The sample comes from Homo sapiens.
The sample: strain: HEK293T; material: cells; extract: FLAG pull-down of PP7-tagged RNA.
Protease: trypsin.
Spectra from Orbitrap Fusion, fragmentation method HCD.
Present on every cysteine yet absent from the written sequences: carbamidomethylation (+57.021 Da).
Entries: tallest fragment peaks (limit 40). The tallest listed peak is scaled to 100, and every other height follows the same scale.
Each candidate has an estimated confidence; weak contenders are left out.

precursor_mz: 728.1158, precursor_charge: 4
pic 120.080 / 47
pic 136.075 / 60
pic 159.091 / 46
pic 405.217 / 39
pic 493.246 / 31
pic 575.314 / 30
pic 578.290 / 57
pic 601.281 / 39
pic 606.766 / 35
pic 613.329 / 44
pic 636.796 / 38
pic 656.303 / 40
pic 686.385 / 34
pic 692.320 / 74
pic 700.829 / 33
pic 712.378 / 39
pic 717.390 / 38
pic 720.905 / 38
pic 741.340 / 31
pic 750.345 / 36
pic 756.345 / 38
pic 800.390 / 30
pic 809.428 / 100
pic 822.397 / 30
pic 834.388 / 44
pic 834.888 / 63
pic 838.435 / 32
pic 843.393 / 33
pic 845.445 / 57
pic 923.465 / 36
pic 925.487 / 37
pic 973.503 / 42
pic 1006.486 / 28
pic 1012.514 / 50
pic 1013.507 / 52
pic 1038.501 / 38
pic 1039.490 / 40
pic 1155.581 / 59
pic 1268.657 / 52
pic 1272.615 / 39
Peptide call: FCK(+4)YEHDDIVSTVSVLSSGTQAVSGSK(+4)
Chance of being right: 60%
Observed mass: 2908.434 Da
Marked peaks: 925.49 -> y10; 1012.51 -> y11; 606.77 -> b9 2+; 656.30 -> b10 2+; 750.35 -> b12 2+; 843.39 -> b14 2+; 741.34 -> b12-H2O 2+; 834.39 -> b14-H2O 2+; 834.89 -> b14-NH3 2+; 120.08 -> immonium F; 136.08 -> immonium Y